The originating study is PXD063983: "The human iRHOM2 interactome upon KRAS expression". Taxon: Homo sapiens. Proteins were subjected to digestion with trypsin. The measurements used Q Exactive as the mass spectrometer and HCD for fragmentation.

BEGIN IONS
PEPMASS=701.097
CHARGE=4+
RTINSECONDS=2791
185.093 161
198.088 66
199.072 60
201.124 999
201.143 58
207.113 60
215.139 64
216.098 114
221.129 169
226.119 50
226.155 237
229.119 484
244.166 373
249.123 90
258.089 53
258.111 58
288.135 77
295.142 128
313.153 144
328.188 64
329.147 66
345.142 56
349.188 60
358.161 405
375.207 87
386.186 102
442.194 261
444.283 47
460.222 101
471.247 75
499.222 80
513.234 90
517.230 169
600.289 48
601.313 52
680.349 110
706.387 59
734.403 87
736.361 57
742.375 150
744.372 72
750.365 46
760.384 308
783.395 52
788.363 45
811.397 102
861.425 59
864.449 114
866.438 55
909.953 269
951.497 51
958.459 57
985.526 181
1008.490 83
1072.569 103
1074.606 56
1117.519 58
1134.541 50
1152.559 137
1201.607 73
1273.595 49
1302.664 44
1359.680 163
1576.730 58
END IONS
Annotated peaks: 244.17 y2 +PK, 375.21 y3 +M, 760.38 y6 +PC[Carbamidomethyl]K, 985.53 y8 +PK, 1072.57 y9 +S, 1201.61 y10 +E, 601.31 y10++, 1302.66 y11 +T, 1359.68 y12 +G, 680.35 y12++, 744.37 y13++ +Q, 861.43 y15++ +SF, 909.95 y16++ +P, 229.12 b2 +DL, 358.16 b3 +E, 471.25 b4 +L, 783.40 b7 +PSQ, 226.16 y2-H2O, 201.12 a2, 185.09 int(PS), 198.09 int(SQ-H2O), 216.10 int(SQ), 258.11 int(QE), 295.14 int(PSQ-H2O), 313.15 int(PSQ), 329.15 int(QEA), 345.14 int(SQE), 386.19 int(KPC[Carbamidomethyl]), 442.19 int(PSQE), 460.22 int(PSFQ), 513.23 int(PSQEA), 517.23 int(PC[Carbamidomethyl]KM), 742.38 int(PKPC[Carbamidomethyl]KM)
Plausible peptides:
1. DLELPSQEAPSFQGTESPKPC[Carbamidomethyl]KMPK | high, 99%
PTMs: carbamidomethylation on C21
Bonds covered: 15 of 24
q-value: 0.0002
Source protein: Inactive rhomboid protein 2 (RHBDF2, Q6PJF5)
Organism: Homo sapiens
Order not fixed by the main ion series: D1-L2, P5-Q7, E8-A9, S11-F12, P18-K19, P20-K22, P24-K25